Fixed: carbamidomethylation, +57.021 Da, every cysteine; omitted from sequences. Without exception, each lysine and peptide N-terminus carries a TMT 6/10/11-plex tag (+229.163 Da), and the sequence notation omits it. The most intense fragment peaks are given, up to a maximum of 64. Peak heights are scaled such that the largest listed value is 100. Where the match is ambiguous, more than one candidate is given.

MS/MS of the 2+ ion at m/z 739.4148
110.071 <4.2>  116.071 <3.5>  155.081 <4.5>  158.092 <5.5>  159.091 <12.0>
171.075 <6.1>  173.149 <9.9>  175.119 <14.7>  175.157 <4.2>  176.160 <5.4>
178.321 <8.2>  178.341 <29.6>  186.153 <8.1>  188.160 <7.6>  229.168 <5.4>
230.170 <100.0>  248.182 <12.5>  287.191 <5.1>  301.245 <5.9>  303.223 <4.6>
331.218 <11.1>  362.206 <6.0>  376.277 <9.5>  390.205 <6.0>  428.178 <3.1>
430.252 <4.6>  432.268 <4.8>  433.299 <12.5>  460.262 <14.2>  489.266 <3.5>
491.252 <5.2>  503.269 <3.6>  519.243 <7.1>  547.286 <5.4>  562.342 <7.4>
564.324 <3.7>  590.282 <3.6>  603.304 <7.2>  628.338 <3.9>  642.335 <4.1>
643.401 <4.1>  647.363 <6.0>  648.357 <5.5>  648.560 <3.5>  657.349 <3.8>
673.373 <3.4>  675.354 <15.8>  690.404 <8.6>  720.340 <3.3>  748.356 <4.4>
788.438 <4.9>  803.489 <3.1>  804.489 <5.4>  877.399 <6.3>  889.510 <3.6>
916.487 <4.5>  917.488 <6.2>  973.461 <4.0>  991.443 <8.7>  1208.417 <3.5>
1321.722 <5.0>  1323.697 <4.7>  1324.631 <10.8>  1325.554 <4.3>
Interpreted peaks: 376.277 = y1 +K, 433.299 = y2 +G, 562.342 = y3 +E, 690.404 = y4 +Q, 803.489 = y5 +L, 331.218 = b1 +T, 460.262 = b2 +E, 675.354 = b4 +SQ, 788.438 = b5 +L, 673.373 = y4-17, 657.349 = b4-18, 303.223 = a1, 432.268 = a2, 647.363 = a4, 230.170 = whole tag
Possible peptides:
* TESQLQEGK [99%]
Precursor mass error: -2.7 ppm | Explained intensity: 41% | Cleavages seen: 7 of 8 | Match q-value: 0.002 | Organism: Homo sapiens | Observed mass: 1476.815 Da | Order not fixed by the main ion series: S3-Q4

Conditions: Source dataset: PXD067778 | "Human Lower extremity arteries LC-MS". Source organism: Homo sapiens. Sample details: material: lower extremity artery. Proteins were cut into peptides with trypsin. Fragment spectra were generated by HCD and measured on TripleTOF 5600.